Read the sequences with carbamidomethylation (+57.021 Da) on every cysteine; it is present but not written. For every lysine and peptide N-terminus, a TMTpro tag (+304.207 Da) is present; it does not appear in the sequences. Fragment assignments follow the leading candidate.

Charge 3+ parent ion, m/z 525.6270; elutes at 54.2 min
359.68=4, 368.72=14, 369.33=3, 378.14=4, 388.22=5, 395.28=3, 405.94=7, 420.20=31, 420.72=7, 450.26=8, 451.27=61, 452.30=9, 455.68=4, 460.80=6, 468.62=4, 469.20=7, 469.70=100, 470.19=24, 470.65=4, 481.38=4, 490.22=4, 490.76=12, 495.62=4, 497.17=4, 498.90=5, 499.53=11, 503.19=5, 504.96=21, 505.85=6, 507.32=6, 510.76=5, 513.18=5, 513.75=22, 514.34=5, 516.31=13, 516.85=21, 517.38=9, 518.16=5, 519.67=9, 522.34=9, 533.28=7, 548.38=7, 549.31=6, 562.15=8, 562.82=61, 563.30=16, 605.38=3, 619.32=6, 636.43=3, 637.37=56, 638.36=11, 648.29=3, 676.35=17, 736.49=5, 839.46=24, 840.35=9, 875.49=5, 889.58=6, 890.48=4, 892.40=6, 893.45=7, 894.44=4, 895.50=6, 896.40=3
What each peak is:
- 368.72: y4++
- 420.20: b5++
- 450.26: y5++
- 451.27: y1+
- 452.30: y1+ isotope
- 469.70: b6++
- 490.22: b2+
- 519.67: parent-H2O+++
- 522.34: y2+
- 562.82: b8++
- 605.38: b3+
- 619.32: y3-H2O+
- 637.37: y3+
- 638.36: y3+ isotope
- 676.35: b4+
- 736.49: y4+
- 839.46: b5+
- 840.35: b5+ isotope
Best match: NADAYVDAK, probability 99%
Modified residues: only the fixed ones; Formula: C57[13C]14H113N13[15N]4O22; Monoisotopic mass: 1573.8597 Da; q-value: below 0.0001; Protein: Cell division initiation protein (KY5_5750, A0A291QGS6); Species: Streptomyces formicae; Order taken from the database: N1-A2

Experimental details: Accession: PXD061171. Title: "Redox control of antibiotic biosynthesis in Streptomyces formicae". Sample source (organism): Streptomyces formicae. The sample: material: whole-cell biomass; medium: SFM agar; time: 5 days growth. The protease here was trypsin. Precursors were fragmented using CID; instrument: Orbitrap Eclipse. Fragment tolerance: 0.5 m/z.